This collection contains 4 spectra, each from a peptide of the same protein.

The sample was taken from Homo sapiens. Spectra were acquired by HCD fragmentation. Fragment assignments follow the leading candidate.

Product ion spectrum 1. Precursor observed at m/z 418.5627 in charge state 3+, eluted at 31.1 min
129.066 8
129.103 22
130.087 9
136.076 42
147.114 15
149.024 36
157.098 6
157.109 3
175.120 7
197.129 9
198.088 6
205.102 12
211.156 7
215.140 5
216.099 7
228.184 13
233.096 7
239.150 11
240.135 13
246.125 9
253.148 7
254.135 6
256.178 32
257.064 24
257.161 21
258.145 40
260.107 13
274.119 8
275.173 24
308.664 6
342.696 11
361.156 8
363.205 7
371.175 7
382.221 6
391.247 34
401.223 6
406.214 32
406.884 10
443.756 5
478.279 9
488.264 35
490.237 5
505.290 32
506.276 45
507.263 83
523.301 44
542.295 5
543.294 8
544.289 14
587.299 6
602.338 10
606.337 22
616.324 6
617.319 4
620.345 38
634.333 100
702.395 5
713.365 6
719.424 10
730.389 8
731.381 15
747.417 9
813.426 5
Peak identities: 129.103 -> y1-H2O, 130.087 -> y1-NH3, 136.076 -> immonium Y, 147.114 -> y1, 197.129 -> int LT-H2O, 198.088 -> int SQ-H2O, 205.102 -> int TM-CO, 215.140 -> int LT, 216.099 -> int SQ, 228.184 -> a2, 233.096 -> int TM, 239.150 -> b2-NH3, 254.135 -> y4²⁺, 256.178 -> b2, 257.161 -> y2-H2O, 258.145 -> y2-NH3, 260.107 -> int MQ, 275.173 -> y2, 308.664 -> b5-H2O²⁺, 361.156 -> int TMQ, 391.247 -> a3, 406.214 -> y3, 478.279 -> a4, 488.264 -> b4-H2O, 490.237 -> y4-NH3, 506.276 -> b4, 507.263 -> y4, 602.338 -> y5-H2O, 606.337 -> a5, 616.324 -> b5-H2O, 620.345 -> y5, 634.333 -> b5, 719.424 -> a6, 730.389 -> b6-NH3, 731.381 -> y6-NH3, 747.417 -> b6
Possible sequences:
#1 RVYSQLTMQK 99%

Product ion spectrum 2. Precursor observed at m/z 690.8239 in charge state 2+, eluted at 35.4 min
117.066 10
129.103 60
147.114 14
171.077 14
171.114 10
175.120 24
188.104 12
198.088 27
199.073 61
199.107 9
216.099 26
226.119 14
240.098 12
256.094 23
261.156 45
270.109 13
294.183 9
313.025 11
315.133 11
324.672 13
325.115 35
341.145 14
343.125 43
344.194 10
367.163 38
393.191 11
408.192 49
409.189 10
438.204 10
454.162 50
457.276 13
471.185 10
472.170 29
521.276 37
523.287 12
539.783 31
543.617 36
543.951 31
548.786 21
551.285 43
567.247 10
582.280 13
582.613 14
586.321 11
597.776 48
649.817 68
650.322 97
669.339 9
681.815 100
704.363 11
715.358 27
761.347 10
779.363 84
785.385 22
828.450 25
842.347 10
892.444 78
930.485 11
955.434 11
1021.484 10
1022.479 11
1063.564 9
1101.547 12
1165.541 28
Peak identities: 129.103 -> y1-H2O, 147.114 -> y1, 188.104 -> a2, 198.088 -> b2-H2O, 199.073 -> b2-NH3, 216.099 -> b2, 256.094 -> b3-NH3, 261.156 -> y2, 343.125 -> b4-NH3, 344.194 -> y3-CH4SO, 408.192 -> y3, 457.276 -> y4-CH4SO, 471.185 -> b5-H2O, 472.170 -> b5-NH3, 521.276 -> y4, 586.321 -> y5-CH4SO, 650.322 -> y5, 681.815 -> prec-H2O²⁺, 761.347 -> y6-H2O, 779.363 -> y6, 828.450 -> y7-CH4SO, 842.347 -> b8-H2O, 892.444 -> y7, 955.434 -> b9-H2O, 1021.484 -> y8, 1022.479 -> y8 iso1, 1101.547 -> y10-CH4SO, 1165.541 -> y10
Possible sequences:
#1 QSGSELEELM(ox)NK 99%

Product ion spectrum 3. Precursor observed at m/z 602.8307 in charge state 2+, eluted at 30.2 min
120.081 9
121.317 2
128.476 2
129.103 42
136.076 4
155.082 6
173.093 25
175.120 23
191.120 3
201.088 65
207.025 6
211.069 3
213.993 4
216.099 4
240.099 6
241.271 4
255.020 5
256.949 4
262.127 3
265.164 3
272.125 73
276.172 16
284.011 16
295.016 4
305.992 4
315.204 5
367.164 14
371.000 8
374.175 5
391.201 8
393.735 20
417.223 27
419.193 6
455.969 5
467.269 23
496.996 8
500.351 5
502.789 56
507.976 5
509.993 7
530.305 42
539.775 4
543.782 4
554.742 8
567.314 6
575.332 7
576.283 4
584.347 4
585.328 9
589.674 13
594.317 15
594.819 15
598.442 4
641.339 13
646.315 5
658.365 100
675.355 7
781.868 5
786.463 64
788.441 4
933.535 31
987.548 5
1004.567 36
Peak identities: 120.081 -> immonium F, 173.093 -> a2, 175.120 -> y1, 201.088 -> b2, 272.125 -> b3, 276.172 -> int FK, 391.201 -> a4, 393.735 -> y6²⁺, 417.223 -> y3, 419.193 -> b4, 467.269 -> y7²⁺, 502.789 -> y8²⁺, 530.305 -> y4, 567.314 -> y9²⁺, 594.317 -> prec-NH3²⁺, 594.819 -> prec-NH3²⁺ iso1, 641.339 -> y5-NH3, 658.365 -> y5, 675.355 -> b6, 786.463 -> y6, 788.441 -> b7, 933.535 -> y7, 987.548 -> y8-NH3, 1004.567 -> y8
Possible sequences:
#1 AEAFKQLNQR 99%

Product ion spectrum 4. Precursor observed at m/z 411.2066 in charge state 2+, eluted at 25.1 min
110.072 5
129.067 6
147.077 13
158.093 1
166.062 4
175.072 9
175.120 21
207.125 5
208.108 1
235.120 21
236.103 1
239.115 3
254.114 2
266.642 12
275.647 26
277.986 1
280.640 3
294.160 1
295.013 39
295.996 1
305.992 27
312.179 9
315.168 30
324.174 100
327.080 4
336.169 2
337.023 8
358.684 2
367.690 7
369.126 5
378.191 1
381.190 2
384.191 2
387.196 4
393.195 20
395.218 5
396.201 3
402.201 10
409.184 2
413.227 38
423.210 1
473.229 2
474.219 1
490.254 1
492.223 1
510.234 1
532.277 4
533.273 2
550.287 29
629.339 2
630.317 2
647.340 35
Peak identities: 110.072 -> immonium H, 147.077 -> a2, 158.093 -> y1-NH3, 175.072 -> b2, 175.120 -> y1, 207.125 -> int PH-CO, 235.120 -> int PH, 239.115 -> int HT, 254.114 -> b3-H2O, 266.642 -> y4-H2O²⁺, 275.647 -> y4²⁺, 312.179 -> y2, 315.168 -> y5-H2O²⁺, 324.174 -> y5²⁺, 336.169 -> int PHT, 358.684 -> y6-H2O²⁺, 367.690 -> y6²⁺, 381.190 -> a4, 395.218 -> y3-H2O, 396.201 -> y3-NH3, 402.201 -> prec-H2O²⁺, 409.184 -> b4, 413.227 -> y3, 473.229 -> int PHTH, 492.223 -> b5-H2O, 510.234 -> b5, 532.277 -> y4-H2O, 550.287 -> y4, 630.317 -> y5-NH3, 647.340 -> y5
Possible sequences:
#1 SSPHTHR 99%

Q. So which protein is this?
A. Epidermal growth factor receptor kinase substrate 8-like protein 2 (EPS8L2, Q9H6S3).

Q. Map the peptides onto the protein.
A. AEAFKQLNQR (277-286), SSPHTHR (479-485), RVYSQLTMQK (676-685), QSGSELEELMNK (692-703).

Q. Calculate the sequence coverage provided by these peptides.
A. 5%, that is 39 of 715 residues.